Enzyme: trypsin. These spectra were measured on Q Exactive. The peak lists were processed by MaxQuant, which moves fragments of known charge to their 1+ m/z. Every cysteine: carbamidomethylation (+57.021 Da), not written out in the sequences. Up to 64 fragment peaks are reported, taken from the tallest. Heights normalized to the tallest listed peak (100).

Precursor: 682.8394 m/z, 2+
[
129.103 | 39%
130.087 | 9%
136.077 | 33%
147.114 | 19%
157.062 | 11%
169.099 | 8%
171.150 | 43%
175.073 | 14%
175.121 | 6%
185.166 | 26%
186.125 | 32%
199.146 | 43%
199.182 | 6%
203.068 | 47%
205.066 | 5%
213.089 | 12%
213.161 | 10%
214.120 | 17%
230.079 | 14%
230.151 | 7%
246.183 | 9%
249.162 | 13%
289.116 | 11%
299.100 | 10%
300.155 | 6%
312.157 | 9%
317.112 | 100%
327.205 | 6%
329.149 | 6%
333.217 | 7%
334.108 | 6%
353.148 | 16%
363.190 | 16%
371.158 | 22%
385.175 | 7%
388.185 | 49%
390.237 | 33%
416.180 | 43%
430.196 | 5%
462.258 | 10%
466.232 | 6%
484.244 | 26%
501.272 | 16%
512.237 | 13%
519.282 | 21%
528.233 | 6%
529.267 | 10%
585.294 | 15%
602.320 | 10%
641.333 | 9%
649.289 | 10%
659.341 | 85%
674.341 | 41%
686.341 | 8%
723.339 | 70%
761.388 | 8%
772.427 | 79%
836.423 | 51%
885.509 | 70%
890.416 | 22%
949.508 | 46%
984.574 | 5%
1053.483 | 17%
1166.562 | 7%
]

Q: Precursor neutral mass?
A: That works out to 1363.664 Da: (m/z − 1.00728) × 2.

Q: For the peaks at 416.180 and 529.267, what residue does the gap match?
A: The peaks are 113.087 apart, matching leucine or isoleucine (L/I) with residue mass 113.084.

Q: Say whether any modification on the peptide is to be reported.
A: Yes. To report: oxidation on M8.

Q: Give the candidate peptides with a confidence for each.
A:
- SDNVLLGM(ox)EGSVK - 99%

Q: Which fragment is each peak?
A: 129.103 y1-H2O; 130.087 y1-NH3; 147.114 y1; 175.073 a2; 203.068 b2; 246.183 y2; 289.116 a3; 299.100 b3-H2O; 317.112 b3; 327.205 internal-NVL; 329.149 internal-DNV; 333.217 y3; 334.108 internal-GM(ox)E; 388.185 a4; 390.237 y4; 416.180 b4; 501.272 y5-H2O; 512.237 b5-NH3; 519.282 y5; 529.267 b5; 602.320 y6-CH4SO; 649.289 y6-NH3; 659.341 y7-CH4SO; 723.339 y7; 772.427 y8-CH4SO; 836.423 y8; 885.509 y9-CH4SO; 949.508 y9; 984.574 y10-CH4SO

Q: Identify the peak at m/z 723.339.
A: What appears at m/z 723.339 is y7, namely the last 7 residues (GMEGSVK), charge 1+.

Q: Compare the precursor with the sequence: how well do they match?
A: Against the calculated m/z of 682.8399, the error is -0.8 ppm.

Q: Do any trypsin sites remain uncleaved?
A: No site was missed.

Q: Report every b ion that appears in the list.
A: b2, b3, b4 and b5.